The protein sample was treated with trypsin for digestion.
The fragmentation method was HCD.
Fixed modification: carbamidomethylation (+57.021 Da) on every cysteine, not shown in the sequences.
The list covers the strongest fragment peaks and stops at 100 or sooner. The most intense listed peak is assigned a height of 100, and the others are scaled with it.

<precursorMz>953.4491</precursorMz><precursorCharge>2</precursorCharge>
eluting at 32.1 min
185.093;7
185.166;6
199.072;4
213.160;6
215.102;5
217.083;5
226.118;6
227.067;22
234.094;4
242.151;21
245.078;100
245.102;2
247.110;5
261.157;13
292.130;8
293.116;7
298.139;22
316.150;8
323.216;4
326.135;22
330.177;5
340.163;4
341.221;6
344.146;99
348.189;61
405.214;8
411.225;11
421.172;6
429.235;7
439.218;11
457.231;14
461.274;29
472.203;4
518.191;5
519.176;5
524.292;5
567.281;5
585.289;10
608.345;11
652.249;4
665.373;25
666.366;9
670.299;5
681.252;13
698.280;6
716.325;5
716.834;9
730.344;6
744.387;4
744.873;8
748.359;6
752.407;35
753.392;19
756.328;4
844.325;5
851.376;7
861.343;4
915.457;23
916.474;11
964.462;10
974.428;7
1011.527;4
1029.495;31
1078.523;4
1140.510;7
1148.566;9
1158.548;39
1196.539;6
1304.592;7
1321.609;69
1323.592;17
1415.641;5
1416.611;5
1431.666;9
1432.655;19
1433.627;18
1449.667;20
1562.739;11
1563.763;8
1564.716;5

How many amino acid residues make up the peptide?
16 residues long.

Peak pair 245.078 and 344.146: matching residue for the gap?
A gap of 99.068 fits valine (V), residue mass 99.068.

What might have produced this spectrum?
  EDVLQYENYSGFISNK (0.99)

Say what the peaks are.
261.157 is y2; 348.189 is y3; 461.274 is y4; 608.345 is y5; 915.457 is y8; 1029.495 is y9; 1158.548 is y10; 1321.609 is y11; 1449.667 is y12; 245.078 is b2; 344.146 is b3; 457.231 is b4; 585.289 is b5; 748.359 is b6; 330.177 is y3-H2O; 1304.592 is y11-NH3; 1431.666 is y12-H2O; 1432.655 is y12-NH3; 227.067 is b2-H2O; 326.135 is b3-H2O; 439.218 is b4-H2O; 567.281 is b5-H2O; 730.344 is b6-H2O; 217.083 is a2; 316.150 is a3; 429.235 is a4; 185.166 is int. VL-CO; 213.160 is int. VL; 215.102 is int. DV; 242.151 is int. LQ; 292.130 is int. QY; 293.116 is int. YE; 341.221 is int. VLQ; 405.214 is int. LQY; 421.172 is int. QYE

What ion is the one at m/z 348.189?
For m/z 348.189, the assignment is y3: the last 3 residues (SNK), charge 1+.

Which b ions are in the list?
b2, b3, b4, b5 and b6.

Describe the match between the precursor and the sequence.
Theoretical m/z 953.4469; mass error +2.3 ppm.